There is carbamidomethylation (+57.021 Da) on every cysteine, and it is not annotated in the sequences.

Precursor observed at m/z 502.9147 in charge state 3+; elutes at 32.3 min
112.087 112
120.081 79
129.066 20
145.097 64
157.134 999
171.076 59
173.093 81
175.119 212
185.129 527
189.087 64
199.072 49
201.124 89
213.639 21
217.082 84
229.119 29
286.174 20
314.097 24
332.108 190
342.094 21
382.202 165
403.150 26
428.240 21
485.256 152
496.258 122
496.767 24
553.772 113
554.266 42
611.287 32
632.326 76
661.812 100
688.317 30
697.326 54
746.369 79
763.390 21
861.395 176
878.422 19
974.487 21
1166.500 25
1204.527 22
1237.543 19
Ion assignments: 175.12 y1, 763.39 y6, 382.20 y6++, 878.42 y7, 496.26 y8++, 553.77 y9++, 611.29 y10++, 661.81 y11++, 697.33 y12++, 185.13 b2, 286.17 b3, 428.24 y3-NH3, 485.26 y4-NH3, 632.33 y5-NH3, 746.37 y6-NH3, 861.40 y7-NH3, 974.49 y8-NH3, 1204.53 y10-NH3, 688.32 y12-H2O++, 157.13 a2, 145.10 int(AT-CO), 173.09 int(AT), 189.09 int(TD-CO), 199.07 int(TD-H2O), 201.12 int(DI-CO), 217.08 int(TD), 229.12 int(DI), 314.10 int(TDD-H2O), 332.11 int(TDD), 403.15 int(ATDD), 112.09 imm. R-NH3, 120.08 imm. F
Possible sequences:
1. LATDDIDNFGNRR - 0.99
PTMs: none
Formula: C62H99N21O23
Monoisotopic mass: 1505.7223 Da
Error: +0.0 ppm
Intensity explained: 94%
Residues whose order the peaks leave open: N8-R12

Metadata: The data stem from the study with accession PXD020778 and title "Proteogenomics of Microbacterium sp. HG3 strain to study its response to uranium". Sample origin: Microbacterium sp. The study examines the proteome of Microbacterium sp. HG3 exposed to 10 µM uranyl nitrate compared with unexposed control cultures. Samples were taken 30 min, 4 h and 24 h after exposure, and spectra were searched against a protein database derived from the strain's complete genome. Experimental condition: strain: HG3. The proteins underwent trypsin digestion. The experiment used Q Exactive HF as its mass spectrometer.